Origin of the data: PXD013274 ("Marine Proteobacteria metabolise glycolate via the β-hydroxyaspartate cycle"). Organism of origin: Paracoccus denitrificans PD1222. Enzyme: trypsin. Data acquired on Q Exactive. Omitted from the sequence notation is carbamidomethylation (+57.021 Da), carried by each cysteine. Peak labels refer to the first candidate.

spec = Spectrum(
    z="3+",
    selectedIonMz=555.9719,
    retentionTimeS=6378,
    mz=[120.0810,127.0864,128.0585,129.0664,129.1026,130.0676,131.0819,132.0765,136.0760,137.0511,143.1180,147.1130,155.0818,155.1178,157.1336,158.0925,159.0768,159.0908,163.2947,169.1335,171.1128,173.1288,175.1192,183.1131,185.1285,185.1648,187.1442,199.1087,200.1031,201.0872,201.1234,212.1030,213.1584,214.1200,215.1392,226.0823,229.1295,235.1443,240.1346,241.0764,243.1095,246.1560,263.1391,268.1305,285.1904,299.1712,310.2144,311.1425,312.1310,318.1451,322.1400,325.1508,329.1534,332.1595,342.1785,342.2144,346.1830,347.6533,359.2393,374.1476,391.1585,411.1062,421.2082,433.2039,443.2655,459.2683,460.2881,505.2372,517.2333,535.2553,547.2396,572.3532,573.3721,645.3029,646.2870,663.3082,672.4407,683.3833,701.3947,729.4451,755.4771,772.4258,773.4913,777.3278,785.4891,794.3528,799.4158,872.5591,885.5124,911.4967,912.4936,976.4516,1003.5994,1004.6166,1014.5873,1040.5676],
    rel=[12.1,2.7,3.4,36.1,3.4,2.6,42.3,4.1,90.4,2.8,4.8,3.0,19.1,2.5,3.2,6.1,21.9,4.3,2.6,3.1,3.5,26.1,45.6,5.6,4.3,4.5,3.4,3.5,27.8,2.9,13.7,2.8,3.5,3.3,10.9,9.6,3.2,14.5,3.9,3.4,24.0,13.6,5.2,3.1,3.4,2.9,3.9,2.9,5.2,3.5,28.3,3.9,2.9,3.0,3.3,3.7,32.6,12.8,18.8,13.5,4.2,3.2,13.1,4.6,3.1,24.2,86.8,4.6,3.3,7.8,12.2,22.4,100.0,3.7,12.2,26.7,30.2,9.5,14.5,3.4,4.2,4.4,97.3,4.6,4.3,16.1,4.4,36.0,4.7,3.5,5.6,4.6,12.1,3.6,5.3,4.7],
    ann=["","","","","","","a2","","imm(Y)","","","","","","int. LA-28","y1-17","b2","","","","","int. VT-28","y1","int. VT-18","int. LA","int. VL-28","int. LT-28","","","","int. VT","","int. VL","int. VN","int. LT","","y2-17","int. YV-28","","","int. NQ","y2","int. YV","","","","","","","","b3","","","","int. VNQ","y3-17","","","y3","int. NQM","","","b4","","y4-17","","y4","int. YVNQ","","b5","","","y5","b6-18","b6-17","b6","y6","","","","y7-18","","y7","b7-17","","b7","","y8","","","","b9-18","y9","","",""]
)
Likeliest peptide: SAYVNQMVTVLTLAR
ID confidence: 0.99
Elemental formula: C73H124N20O22S | Calculated mass: 1664.8920 Da | Error: +1.1 ppm | Backbone bonds with an ion: 13 of 14 | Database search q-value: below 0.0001 | Precursor neutral mass: 1664.894 Da | Order not fixed by the main ion series: S1-A2